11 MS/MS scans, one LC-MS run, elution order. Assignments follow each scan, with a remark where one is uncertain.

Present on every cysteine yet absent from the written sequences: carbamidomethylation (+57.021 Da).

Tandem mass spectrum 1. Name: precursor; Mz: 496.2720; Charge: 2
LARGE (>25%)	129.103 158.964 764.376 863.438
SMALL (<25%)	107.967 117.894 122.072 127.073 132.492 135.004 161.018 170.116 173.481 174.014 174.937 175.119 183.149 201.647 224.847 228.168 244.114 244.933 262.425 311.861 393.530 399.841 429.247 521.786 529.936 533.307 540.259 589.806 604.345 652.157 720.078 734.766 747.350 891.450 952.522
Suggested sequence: KVCASGK[hydroxyisobutyryl]R [highly likely, 90%]
Chemical formula: C40H74N14O13S; Protein match: Serine/threonine-protein phosphatase 2A 55 kDa regulatory subunit B alpha isoform (Ppp2r2a, Q6P1F6); Observed mass: 990.529 Da; Residues the ladder does not order: S5-K7
Matched peaks: 175.12 is y1, 533.31 is y4, 604.35 is y5, 764.38 is y6, 863.44 is y7, 228.17 is b2, 429.25 is y3-NH3, 747.35 is y6-NH3

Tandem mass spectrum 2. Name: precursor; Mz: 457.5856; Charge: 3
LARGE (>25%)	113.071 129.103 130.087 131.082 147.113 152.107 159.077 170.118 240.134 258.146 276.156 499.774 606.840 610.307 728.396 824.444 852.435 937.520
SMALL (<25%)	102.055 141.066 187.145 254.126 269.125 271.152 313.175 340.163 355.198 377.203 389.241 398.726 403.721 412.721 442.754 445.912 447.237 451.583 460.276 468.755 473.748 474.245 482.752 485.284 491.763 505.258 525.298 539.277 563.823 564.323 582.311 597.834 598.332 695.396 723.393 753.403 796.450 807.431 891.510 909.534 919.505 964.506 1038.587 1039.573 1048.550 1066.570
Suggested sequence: GTK[hydroxyisobutyryl]NRPGNALEK [highly likely, 90%]
Chemical formula: C57H99N19O20; Protein match: Cytochrome b-c1 complex subunit 1, mitochondrial (Uqcrc1, Q9CZ13); Observed mass: 1369.735 Da; Residues the ladder does not order: G1-T2, P6-N8
Matched peaks: 147.11 is y1, 276.16 is y2, 389.24 is y3, 460.28 is y4, 728.40 is y7, 442.75 is y8 2+, 499.77 is y9 2+, 606.84 is y10 2+, 159.08 is b2, 491.76 is b9 2+, 129.10 is y1-H2O, 130.09 is y1-NH3, 258.15 is y2-H2O, 597.83 is y10-H2O 2+, 598.33 is y10-NH3 2+, 141.07 is b2-H2O, 355.20 is b3-H2O, 313.18 is b5-H2O 2+, 447.24 is b8-H2O 2+, 964.51 is b9-H2O, 482.75 is b9-H2O 2+, 131.08 is a2, 451.58 is p-H2O 3+, 269.13 is PGN internal, 271.15 is NR internal, 340.16 is PGNA internal, 485.28 is K[hydroxyisobutyryl]NR internal, 102.06 is immonium E

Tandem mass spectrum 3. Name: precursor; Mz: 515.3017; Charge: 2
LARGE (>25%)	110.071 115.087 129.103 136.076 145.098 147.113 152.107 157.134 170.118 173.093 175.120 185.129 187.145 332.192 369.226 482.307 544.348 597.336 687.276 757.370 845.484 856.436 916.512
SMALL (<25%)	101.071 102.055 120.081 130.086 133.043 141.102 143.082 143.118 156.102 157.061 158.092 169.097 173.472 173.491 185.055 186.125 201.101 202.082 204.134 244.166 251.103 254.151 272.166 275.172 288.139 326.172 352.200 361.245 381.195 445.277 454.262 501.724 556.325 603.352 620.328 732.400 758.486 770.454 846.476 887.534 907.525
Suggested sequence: IALENQK[hydroxyisobutyryl]K [about even, 40%]
Observed mass: 1028.589 Da
Matched peaks: 147.11 is y1, 361.25 is y2, 603.35 is y4, 916.51 is y7, 185.13 is b2, 129.10 is y1-H2O, 130.09 is y1-NH3, 157.13 is a2, 101.07 is immonium Q, 102.06 is immonium E

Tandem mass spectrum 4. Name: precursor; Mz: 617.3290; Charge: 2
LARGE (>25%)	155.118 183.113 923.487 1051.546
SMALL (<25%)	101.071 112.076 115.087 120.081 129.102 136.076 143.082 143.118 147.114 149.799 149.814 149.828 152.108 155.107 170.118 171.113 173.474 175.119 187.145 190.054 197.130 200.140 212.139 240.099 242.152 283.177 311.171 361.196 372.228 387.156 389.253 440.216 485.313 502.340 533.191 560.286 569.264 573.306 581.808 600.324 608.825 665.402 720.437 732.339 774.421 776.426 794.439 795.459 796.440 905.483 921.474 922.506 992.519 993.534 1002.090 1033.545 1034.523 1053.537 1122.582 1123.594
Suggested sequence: AAVAFK[hydroxyisobutyryl]AEGQR [highly likely, 90%]
Chemical formula: C54H88N16O17; Protein match: Tetratricopeptide repeat protein 9B (Ttc9b, Q9D6E4); Observed mass: 1232.643 Da; Residues the ladder does not order: A7-Q10
Matched peaks: 175.12 is y1, 560.29 is y5, 774.42 is y6, 921.47 is y7, 992.52 is y8, 581.81 is y10 2+, 143.08 is b2, 242.15 is b3, 573.31 is y10-NH3 2+, 115.09 is a2, 608.83 is p-NH3 2+, 101.07 is immonium Q, 120.08 is immonium F

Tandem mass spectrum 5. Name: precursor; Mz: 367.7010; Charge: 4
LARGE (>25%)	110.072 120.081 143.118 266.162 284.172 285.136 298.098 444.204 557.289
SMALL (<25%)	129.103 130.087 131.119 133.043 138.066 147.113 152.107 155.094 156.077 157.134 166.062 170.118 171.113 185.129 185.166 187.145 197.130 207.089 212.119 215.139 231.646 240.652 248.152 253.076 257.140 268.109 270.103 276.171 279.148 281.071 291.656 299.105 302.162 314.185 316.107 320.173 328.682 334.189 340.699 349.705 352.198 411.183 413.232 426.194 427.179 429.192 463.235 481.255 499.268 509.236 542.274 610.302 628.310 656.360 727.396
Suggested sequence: FHK[hydroxyisobutyryl]EIAVLCHK [highly likely, 85%]
Chemical formula: C67H106N18O17S; Observed mass: 1466.775 Da; Residues the ladder does not order: F1-H2
Matched peaks: 147.11 is y1, 284.17 is y2, 444.20 is y3, 557.29 is y4, 279.15 is y4 2+, 656.36 is y5, 328.68 is y5 2+, 727.40 is y6, 285.14 is b2, 499.27 is b3, 628.31 is b4, 129.10 is y1-H2O, 130.09 is y1-NH3, 266.16 is y2-H2O, 426.19 is y3-H2O, 427.18 is y3-NH3, 320.17 is y5-NH3 2+, 481.26 is b3-H2O, 610.30 is b4-H2O, 257.14 is a2, 143.12 is AV-CO internal, 157.13 is IA-CO internal, 171.11 is AV internal, 185.13 is IA internal, 270.10 is CH-CO internal, 298.10 is CH internal, 352.20 is HK[hydroxyisobutyryl] internal, 411.18 is LCH internal, 110.07 is immonium H, 120.08 is immonium F, 133.04 is immonium C(cam)

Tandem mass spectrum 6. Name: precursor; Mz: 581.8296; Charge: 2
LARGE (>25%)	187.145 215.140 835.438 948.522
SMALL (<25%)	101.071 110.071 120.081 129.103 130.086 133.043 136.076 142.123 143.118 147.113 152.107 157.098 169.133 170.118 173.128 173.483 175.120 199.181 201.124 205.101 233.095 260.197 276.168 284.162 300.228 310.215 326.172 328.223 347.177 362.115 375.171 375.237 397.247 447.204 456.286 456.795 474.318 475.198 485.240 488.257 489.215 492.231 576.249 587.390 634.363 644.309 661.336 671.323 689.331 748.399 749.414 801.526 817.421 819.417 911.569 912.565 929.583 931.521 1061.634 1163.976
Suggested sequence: TLLSNCK[hydroxyisobutyryl]LK [highly likely, 90%]
Chemical formula: C50H91N13O16S; Protein match: Leucine-rich PPR motif-containing protein, mitochondrial (Lrpprc, Q6PB66); Observed mass: 1161.645 Da; Residues the ladder does not order: T1-L2
Matched peaks: 147.11 is y1, 260.20 is y2, 634.36 is y4, 748.40 is y5, 835.44 is y6, 948.52 is y7, 215.14 is b2, 328.22 is b3, 689.33 is b6, 129.10 is y1-H2O, 130.09 is y1-NH3, 817.42 is y6-H2O, 310.22 is b3-H2O, 397.25 is b4-H2O, 671.32 is b6-H2O, 187.15 is a2, 300.23 is a3, 661.34 is a6, 173.13 is LS-CO internal, 201.12 is LS internal, 347.18 is CK[hydroxyisobutyryl]-CO internal, 362.12 is SNC internal, 375.17 is CK[hydroxyisobutyryl] internal, 475.20 is LSNC internal, 488.26 is CK[hydroxyisobutyryl]L internal, 489.22 is NCK[hydroxyisobutyryl] internal, 576.25 is SNCK[hydroxyisobutyryl] internal, 133.04 is immonium C(cam)

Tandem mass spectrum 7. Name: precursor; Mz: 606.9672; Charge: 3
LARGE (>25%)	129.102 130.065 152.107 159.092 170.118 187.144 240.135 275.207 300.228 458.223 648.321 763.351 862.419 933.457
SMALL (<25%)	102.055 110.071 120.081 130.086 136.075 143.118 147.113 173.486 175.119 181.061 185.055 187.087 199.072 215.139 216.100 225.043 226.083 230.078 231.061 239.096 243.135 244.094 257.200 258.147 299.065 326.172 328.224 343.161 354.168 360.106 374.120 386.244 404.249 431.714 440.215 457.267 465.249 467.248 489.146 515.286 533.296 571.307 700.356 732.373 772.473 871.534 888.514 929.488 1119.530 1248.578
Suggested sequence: NEK[hydroxyisobutyryl]LEWAVDDEEKK [highly likely, 90%]
Chemical formula: C79H123N19O30; Protein match: PH and SEC7 domain-containing protein 3 (Psd3, Q2PFD7); Observed mass: 1817.880 Da; Residues the ladder does not order: N1-E2
Matched peaks: 147.11 is y1, 275.21 is y2, 404.25 is y3, 533.30 is y4, 648.32 is y5, 763.35 is y6, 862.42 is y7, 431.71 is y7 2+, 933.46 is y8, 1119.53 is y9, 1248.58 is y10, 244.09 is b2, 458.22 is b3, 571.31 is b4, 700.36 is b5, 129.10 is y1-H2O, 130.09 is y1-NH3, 257.20 is y2-H2O, 386.24 is y3-H2O, 515.29 is y4-H2O, 258.15 is y4-H2O 2+, 226.08 is b2-H2O, 440.22 is b3-H2O, 216.10 is a2, 215.14 is LE-CO internal, 231.06 is DD internal, 243.14 is LE internal, 300.23 is K[hydroxyisobutyryl]L-CO internal, 328.22 is K[hydroxyisobutyryl]L internal, 360.11 is DDE internal, 374.12 is DEE internal, 457.27 is EK[hydroxyisobutyryl]L internal, 489.15 is DDEE internal, 102.06 is immonium E, 159.09 is immonium W

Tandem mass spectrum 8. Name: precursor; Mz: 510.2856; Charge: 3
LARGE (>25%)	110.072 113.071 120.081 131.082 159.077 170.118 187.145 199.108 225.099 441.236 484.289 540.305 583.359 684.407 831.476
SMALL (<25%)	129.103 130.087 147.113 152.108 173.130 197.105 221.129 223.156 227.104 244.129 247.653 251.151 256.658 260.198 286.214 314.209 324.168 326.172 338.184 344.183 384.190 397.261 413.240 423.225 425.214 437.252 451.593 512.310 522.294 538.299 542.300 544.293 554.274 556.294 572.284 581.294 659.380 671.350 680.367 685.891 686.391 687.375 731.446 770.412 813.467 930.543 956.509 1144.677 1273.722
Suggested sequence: GTPEK[hydroxyisobutyryl]VFTVSHIK [highly likely, 90%]
Chemical formula: C70H113N17O21; Protein match: Synaptic vesicle glycoprotein 2B (Sv2b, Q8BG39); Observed mass: 1527.835 Da; Residues the ladder does not order: G1-T2
Matched peaks: 147.11 is y1, 260.20 is y2, 397.26 is y3, 484.29 is y4, 583.36 is y5, 684.41 is y6, 831.48 is y7, 930.54 is y8, 1144.68 is y9, 1273.72 is y10, 685.89 is y11 2+, 159.08 is b2, 423.23 is b7 2+, 129.10 is y1-H2O, 130.09 is y1-NH3, 813.47 is y7-H2O, 581.29 is b5-H2O, 680.37 is b6-H2O, 131.08 is a2, 197.11 is SH-CO internal, 199.11 is TP internal, 223.16 is HI-CO internal, 225.10 is SH internal, 227.10 is PE internal, 251.15 is HI internal, 286.21 is K[hydroxyisobutyryl]V-CO internal, 314.21 is K[hydroxyisobutyryl]V internal, 324.17 is VSH internal, 326.17 is EK[hydroxyisobutyryl]-H2O internal, 338.18 is SHI internal, 344.18 is EK[hydroxyisobutyryl] internal, 425.21 is TVSH internal, 437.25 is VSHI internal, 441.24 is PEK[hydroxyisobutyryl] internal, 540.31 is PEK[hydroxyisobutyryl]V internal, 687.38 is PEK[hydroxyisobutyryl]VF internal, 110.07 is immonium H, 120.08 is immonium F, 686.39 is y11 2+ isotope

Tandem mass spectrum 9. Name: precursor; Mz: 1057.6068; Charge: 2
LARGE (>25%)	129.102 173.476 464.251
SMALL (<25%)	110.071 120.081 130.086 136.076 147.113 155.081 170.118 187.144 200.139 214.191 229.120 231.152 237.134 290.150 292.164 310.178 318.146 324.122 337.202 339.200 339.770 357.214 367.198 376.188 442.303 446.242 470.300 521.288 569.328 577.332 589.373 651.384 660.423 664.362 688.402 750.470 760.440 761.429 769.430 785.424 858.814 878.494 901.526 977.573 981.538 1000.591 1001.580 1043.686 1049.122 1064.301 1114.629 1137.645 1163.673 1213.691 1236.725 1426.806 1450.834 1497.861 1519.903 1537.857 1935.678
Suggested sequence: KLDLFANVVHVK[hydroxyisobutyryl]SLPGYK [highly likely, 90%]
Chemical formula: C100H160N24O26; Protein match: Isocitrate dehydrogenase [NAD] subunit, mitochondrial (Idh3b, Q91VA7); Observed mass: 2113.199 Da; Residues the ladder does not order: K1-D3, N7-V8
Matched peaks: 147.11 is y1, 310.18 is y2, 367.20 is y3, 464.25 is y4, 577.33 is y5, 664.36 is y6, 878.49 is y7, 977.57 is y8, 1114.63 is y9, 1213.69 is y10, 1426.81 is y12, 1497.86 is y13, 357.21 is b3, 470.30 is b4, 688.40 is b6, 901.53 is b8, 1000.59 is b9, 1137.65 is b10, 569.33 is b10 2+, 1236.73 is b11, 1450.83 is b12, 1537.86 is b13, 769.43 is b13 2+, 129.10 is y1-H2O, 130.09 is y1-NH3, 292.16 is y2-H2O, 446.24 is y4-H2O, 339.20 is b3-H2O, 785.42 is b7-NH3, 760.44 is b13-H2O 2+, 214.19 is a2, 442.30 is a4, 155.08 is PG internal, 229.12 is LD internal, 237.13 is VH internal, 318.15 is PGY internal, 376.19 is DLF internal, 110.07 is immonium H, 120.08 is immonium F, 136.08 is immonium Y

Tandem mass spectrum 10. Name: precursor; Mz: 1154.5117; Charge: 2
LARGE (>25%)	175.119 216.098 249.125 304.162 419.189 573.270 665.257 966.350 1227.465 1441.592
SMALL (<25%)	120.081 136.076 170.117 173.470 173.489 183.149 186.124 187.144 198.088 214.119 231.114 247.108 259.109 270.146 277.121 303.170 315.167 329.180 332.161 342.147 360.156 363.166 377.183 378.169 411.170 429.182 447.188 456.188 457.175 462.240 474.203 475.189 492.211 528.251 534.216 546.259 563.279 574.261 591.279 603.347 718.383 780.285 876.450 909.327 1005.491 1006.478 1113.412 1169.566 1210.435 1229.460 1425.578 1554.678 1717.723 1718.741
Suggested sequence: EFTNVYIK[hydroxyisobutyryl]NFGEDMDDER [highly likely, 90%]
Chemical formula: C100H146N24O37S; Protein match: Polyadenylate-binding protein 1 (Pabpc1, P29341); Observed mass: 2307.009 Da; Residues the ladder does not order: E1-F2
Matched peaks: 175.12 is y1, 304.16 is y2, 419.19 is y3, 534.22 is y4, 665.26 is y5, 780.29 is y6, 909.33 is y7, 966.35 is y8, 1113.41 is y9, 1227.47 is y10, 1441.59 is y11, 1554.68 is y12, 277.12 is b2, 378.17 is b3, 492.21 is b4, 591.28 is b5, 1210.44 is y10-NH3, 259.11 is b2-H2O, 360.16 is b3-H2O, 474.20 is b4-H2O, 573.27 is b5-H2O, 249.13 is a2, 186.12 is NV-CO internal, 198.09 is TN-H2O internal, 214.12 is NV internal, 216.10 is TN internal, 315.17 is TNV internal, 329.18 is K[hydroxyisobutyryl]N internal, 363.17 is FTN internal, 377.18 is NVY internal, 120.08 is immonium F, 136.08 is immonium Y

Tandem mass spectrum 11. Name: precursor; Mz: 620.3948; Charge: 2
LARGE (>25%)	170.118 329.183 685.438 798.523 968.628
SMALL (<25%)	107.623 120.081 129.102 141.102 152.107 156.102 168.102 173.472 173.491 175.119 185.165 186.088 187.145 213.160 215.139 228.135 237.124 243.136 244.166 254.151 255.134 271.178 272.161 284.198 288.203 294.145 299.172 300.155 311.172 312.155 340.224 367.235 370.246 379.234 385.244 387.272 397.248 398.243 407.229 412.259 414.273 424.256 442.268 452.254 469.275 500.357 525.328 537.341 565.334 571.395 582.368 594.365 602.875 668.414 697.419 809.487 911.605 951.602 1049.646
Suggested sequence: GK[hydroxyisobutyryl]GLLNAIVIR [highly likely, 90%]
Chemical formula: C56H102N16O15; Protein match: Ornithine aminotransferase, mitochondrial (Oat, P29758); Observed mass: 1238.775 Da; Residues the ladder does not order: G1-K2
Matched peaks: 175.12 is y1, 288.20 is y2, 387.27 is y3, 500.36 is y4, 571.40 is y5, 685.44 is y6, 798.52 is y7, 911.61 is y8, 968.63 is y9, 272.16 is b2, 329.18 is b3, 442.27 is b4, 271.18 is y2-NH3, 370.25 is y3-NH3, 668.41 is y6-NH3, 951.60 is y9-NH3, 254.15 is b2-H2O, 255.13 is b2-NH3, 311.17 is b3-H2O, 312.16 is b3-NH3, 424.26 is b4-H2O, 537.34 is b5-H2O, 244.17 is a2, 414.27 is a4, 185.17 is IV-CO internal, 186.09 is NA internal, 213.16 is IV internal, 228.14 is LN internal, 284.20 is GLL internal, 299.17 is LNA internal, 385.24 is K[hydroxyisobutyryl]GL internal, 398.24 is GLLN internal, 412.26 is LLNA internal

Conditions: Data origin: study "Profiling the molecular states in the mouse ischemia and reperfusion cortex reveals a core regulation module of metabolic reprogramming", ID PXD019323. Organism: Mus musculus. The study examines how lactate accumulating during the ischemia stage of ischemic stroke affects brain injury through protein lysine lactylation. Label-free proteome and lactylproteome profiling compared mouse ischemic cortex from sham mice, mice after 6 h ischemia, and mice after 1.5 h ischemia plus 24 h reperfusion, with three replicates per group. For digestion, trypsin was used. The instrument was Q Exactive Plus, and the fragmentation method was HCD.